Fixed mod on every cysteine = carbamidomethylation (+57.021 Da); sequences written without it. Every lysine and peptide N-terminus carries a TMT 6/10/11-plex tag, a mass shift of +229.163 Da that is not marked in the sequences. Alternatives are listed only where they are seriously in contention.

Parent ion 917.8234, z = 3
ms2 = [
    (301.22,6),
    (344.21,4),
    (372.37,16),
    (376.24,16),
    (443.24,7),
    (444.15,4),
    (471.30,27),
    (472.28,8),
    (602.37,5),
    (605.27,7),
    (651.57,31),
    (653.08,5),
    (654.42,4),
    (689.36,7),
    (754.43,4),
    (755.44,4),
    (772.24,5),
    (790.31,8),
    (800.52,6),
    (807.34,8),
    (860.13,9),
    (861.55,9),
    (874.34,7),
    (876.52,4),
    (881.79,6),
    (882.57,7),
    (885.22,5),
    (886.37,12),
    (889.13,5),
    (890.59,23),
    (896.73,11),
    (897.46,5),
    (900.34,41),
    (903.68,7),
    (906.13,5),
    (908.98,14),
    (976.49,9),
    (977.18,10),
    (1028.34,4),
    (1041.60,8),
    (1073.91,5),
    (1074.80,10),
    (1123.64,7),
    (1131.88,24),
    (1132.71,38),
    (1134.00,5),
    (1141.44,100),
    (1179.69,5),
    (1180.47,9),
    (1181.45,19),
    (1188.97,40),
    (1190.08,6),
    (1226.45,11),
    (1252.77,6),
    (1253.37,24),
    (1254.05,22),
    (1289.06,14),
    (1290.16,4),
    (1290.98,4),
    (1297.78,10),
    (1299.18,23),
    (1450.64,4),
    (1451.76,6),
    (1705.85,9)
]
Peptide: AAVP[Oxidation]SGASTGIYEALELRDNDK, 35%
Precursor neutral mass: 2750.448 Da
Peak labels:
1141.44	y19(2+)
1188.97	b21(2+)
471.30	b3
376.24	y1
372.37	b2
886.37	b8
1226.45	y21(2+)
977.18	y15(2+)
472.28	b3 M+1
443.24	a3
605.27	y3
301.22	b1
1179.69	b21-18(2+)
1073.91	b19(2+)
876.52	y5
344.21	a2

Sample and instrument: Derived from Mus musculus. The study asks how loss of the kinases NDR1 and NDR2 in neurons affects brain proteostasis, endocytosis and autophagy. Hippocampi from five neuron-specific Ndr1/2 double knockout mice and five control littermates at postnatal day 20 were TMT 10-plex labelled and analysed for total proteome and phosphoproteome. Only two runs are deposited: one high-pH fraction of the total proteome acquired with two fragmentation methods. Conditions of this sample: strain: C57BL/6J background; material: hippocampus; time: postnatal day 20; extract: total proteome (phospho-enrichment flow-through), high-pH reversed-phase fraction; tmt mix: 5 control and 5 Ndr1/2 double knockout hippocampi; fraction: high-pH fraction 4. The protein sample was treated with trypsin for digestion. Instrument = Orbitrap Eclipse; fragmentation = CID. Fragment tolerance: 0.5 m/z.